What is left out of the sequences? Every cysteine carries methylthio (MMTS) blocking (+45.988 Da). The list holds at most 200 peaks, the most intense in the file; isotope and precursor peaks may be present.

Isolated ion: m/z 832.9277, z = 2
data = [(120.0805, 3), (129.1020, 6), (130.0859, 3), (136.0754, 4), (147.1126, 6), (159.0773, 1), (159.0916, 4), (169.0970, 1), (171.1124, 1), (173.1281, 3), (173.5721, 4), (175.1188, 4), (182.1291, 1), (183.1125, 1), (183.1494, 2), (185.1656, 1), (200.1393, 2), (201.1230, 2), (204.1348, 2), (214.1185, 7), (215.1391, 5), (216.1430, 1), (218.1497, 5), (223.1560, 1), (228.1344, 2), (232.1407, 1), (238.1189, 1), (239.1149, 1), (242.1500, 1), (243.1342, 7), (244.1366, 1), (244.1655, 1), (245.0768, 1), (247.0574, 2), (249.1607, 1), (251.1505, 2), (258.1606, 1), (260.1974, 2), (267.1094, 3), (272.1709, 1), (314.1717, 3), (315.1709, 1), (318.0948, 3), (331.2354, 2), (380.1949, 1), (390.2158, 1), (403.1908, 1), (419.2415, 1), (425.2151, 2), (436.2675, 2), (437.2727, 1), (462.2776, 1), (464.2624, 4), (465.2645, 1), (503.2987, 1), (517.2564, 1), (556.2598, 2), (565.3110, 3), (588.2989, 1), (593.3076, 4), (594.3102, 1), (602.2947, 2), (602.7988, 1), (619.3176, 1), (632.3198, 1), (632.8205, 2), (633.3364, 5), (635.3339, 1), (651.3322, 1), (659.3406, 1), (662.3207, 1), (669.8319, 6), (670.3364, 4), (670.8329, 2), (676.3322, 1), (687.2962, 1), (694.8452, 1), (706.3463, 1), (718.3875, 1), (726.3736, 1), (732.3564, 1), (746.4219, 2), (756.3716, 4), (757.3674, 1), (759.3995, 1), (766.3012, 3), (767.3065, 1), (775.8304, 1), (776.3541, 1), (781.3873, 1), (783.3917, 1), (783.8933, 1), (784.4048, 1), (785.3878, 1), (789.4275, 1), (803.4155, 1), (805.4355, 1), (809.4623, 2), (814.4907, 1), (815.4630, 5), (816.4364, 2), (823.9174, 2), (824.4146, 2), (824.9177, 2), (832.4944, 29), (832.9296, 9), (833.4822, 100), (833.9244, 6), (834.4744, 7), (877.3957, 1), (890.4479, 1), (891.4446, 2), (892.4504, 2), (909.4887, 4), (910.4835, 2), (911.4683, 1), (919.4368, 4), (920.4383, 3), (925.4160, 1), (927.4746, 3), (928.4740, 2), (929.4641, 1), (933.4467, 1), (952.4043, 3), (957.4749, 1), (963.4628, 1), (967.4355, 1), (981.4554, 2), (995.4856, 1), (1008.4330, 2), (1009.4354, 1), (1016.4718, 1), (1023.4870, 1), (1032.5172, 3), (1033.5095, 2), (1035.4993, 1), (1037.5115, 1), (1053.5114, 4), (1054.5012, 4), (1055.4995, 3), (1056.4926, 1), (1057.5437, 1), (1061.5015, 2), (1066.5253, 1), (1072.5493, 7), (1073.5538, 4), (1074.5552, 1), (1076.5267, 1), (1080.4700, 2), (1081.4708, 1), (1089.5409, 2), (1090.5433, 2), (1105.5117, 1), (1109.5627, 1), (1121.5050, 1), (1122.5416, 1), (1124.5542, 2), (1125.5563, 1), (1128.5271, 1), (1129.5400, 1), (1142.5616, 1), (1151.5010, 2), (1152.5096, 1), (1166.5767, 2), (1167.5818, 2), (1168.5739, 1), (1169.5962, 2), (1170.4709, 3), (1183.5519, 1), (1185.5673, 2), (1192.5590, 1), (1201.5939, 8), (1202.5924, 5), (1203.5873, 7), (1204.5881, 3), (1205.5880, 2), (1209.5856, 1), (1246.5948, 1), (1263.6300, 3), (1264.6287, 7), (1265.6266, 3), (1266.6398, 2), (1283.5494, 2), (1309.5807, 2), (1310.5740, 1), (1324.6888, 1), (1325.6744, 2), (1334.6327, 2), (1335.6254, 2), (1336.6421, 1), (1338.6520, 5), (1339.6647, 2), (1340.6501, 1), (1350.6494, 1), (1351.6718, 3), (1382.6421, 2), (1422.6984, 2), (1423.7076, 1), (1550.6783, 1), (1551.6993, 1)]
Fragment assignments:
mz,ion
129.1020,y1-H2O+
130.0859,y1-NH3+
136.0754,Imm-Y
147.1126,y1+
200.1393,y2-H2O+
201.1230,y2-NH3+
214.1185,b2+
218.1497,y2+
331.2354,y3+
380.1949,int. IHE
436.2675,a4+
437.2727,a4+ isotope
462.2776,y4+
464.2624,b4+
465.2645,b4+ isotope
565.3110,a5+
593.3076,b5+
594.3102,b5+ isotope
602.2947,b10++
602.7988,b10++ isotope
633.3364,y6+
669.8319,y11++
670.3364,y11++ isotope
670.8329,y11++ 2nd isotope
726.3736,y12++
746.4219,y7+
756.3716,b6+
783.3917,y13++
783.8933,y13++ isotope
823.9174,prec-H2O++
824.4146,prec-NH3++
824.9177,prec-NH3++ isotope
832.9296,prec++
892.4504,y8-NH3+
909.4887,y8+
919.4368,b7+
920.4383,b7+ isotope
1032.5172,b8+
1072.5493,y9+
1073.5538,y9+ isotope
1074.5552,y9+ 2nd isotope
1089.5409,b9+
1090.5433,b9+ isotope
1185.5673,b10-H2O+
1201.5939,y10+
1202.5924,y10+ isotope
1203.5873,b10+
1204.5881,b10+ isotope
1205.5880,b10+ 2nd isotope
1334.6327,b11+
1335.6254,b11+ isotope
1338.6520,y11+
1339.6647,y11+ isotope
Interpretation: VNIHEYYLGNMLAK [firm, 99%]
Modifications: none | Formula: C76H117N19O21S | Calculated monoisotopic mass: 1663.8392 Da | Mass error: +1.0 ppm | Matched intensity: 31% | Bond coverage: 13 of 13 | Protein match: Endoplasmic reticulum lectin 1 (Erlec1, Q8VEH8) | Position in protein: 144-157 | Taxon: Mus musculus | Order not fixed by the main ion series: none

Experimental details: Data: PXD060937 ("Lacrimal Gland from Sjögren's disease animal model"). The sample was prepared from Mus musculus. Sample conditions: material: lacrimal gland; strain: BALB/c; health: healthy control; time: 38 weeks of age; extract: urea lysate, S-Trap tryptic digest. The sample was digested using trypsin. Note that the data were acquired on Orbitrap Fusion ETD with HCD fragmentation.